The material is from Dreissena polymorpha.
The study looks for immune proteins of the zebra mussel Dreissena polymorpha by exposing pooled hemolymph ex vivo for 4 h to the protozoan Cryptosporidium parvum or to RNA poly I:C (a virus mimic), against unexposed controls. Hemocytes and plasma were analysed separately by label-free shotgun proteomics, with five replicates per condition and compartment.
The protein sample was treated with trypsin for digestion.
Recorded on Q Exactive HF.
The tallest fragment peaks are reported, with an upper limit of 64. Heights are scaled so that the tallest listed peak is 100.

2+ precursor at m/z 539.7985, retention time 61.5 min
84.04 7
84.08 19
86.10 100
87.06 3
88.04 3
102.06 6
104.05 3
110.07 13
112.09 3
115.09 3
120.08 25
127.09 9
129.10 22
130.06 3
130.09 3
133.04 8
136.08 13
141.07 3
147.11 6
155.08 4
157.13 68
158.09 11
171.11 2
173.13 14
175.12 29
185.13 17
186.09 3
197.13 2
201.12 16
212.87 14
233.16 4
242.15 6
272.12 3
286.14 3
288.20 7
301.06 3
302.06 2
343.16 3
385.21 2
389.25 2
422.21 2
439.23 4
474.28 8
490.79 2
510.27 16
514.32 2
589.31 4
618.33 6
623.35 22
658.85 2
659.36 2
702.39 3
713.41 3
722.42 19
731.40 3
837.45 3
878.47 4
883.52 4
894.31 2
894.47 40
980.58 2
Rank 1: SLFINDTLR
Est. probability: 99%
Alternative assignments: none close
Modifications: none | Formula: C48H79N13O15 | Calculated monoisotopic mass: 1077.5819 Da | Precursor error: +0.5 ppm | Backbone bonds with an ion: 6 of 8 | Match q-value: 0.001 | Source protein: Spliceosome-associated protein CWC15 homolog (DPMN_136679, A0A9D4JCW0) | Taxon: Dreissena polymorpha | Observed mass: 1077.582 Da | Order taken from the database: S1-L2, N5-D6
Interpreted peaks: 86.10 L/I immonium, 87.06 N immonium, 88.04 D immonium, 112.09 R-17 immonium, 120.08 F immonium, 158.09 y1-17, 173.13 a2, 175.12 y1, 201.12 b2, 288.20 y2, 343.16 internal IND, 389.25 y3, 618.33 y5, 731.40 y6, 878.47 y7